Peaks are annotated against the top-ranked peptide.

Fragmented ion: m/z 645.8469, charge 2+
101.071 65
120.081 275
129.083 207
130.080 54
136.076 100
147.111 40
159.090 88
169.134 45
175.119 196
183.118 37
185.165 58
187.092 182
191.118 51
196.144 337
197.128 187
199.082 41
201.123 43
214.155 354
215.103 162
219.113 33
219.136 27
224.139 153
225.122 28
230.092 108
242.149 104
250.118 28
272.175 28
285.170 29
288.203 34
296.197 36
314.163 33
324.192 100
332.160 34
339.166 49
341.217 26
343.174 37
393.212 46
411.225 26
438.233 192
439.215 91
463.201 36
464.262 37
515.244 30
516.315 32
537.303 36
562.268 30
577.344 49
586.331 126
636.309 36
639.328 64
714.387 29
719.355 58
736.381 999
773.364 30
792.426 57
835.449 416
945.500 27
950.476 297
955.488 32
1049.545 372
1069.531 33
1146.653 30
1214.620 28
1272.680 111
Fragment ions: y1 +R 175.119, y5 639.328, y6 +P 736.381, y7 +V 835.449, y8 +D 950.476, y9 +V 1049.545, b2 +QI 242.149, b3 +V 341.217, y6-NH3 719.355, b2-H2O 224.139, b2-NH3 225.122, b3-NH3 324.192, b4-H2O 438.233, b4-NH3 439.215, b5-H2O 537.303, a1 101.071, a2 214.155, internal VP-CO 169.134, internal VP 197.128, internal VD 215.103, internal PSF 332.160, internal VDVP 411.225, internal PSFM 463.201, internal PSFMV 562.268, imm F 120.081
Candidates, best first:
- QIVDVPSFMVR 99%
PTMs: none
Elemental formula: C58H95N15O16S
Explained intensity: 64%
Bonds covered: 6 of 10
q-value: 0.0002
Order taken from the database: Q1-I2, S7-V10

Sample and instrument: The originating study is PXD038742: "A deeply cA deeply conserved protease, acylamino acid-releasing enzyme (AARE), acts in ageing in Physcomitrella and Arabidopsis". Conditions of this sample: organism: Physcomitrella patens. Cleavage enzyme: trypsin. Acquisition instrument: Q Exactive.